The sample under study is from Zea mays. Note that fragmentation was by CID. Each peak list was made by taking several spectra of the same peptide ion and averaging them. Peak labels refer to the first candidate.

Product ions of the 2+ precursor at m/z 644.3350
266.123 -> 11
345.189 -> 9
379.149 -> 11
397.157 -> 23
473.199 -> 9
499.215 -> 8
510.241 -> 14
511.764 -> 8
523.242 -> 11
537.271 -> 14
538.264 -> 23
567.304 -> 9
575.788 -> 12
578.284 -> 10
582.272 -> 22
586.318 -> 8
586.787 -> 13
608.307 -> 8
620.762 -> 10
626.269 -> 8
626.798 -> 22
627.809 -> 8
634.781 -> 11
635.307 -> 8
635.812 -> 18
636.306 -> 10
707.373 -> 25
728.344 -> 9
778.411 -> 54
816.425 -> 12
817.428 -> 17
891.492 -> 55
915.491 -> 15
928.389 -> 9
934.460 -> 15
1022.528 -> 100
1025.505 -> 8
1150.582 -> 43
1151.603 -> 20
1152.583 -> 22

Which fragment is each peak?
537.271 (y5), 608.307 (y6), 707.373 (y7), 778.411 (y8), 891.492 (y9), 1022.528 (y10), 511.764 (y10^2), 1150.582 (y11), 575.788 (y11^2), 266.123 (b2), 397.157 (b3), 510.241 (b4), 379.149 (b3-H2O), 635.812 (precursor-NH3^2), 636.306 (precursor-NH3^2+i), 1151.603 (y11+i)

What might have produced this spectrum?
HQMLAVAAAGYR [very strong, 99%]

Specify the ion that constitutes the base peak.
The peak at m/z 1022.528 is assigned to y10, which represents the last 10 residues (MLAVAAAGYR), charge 1+.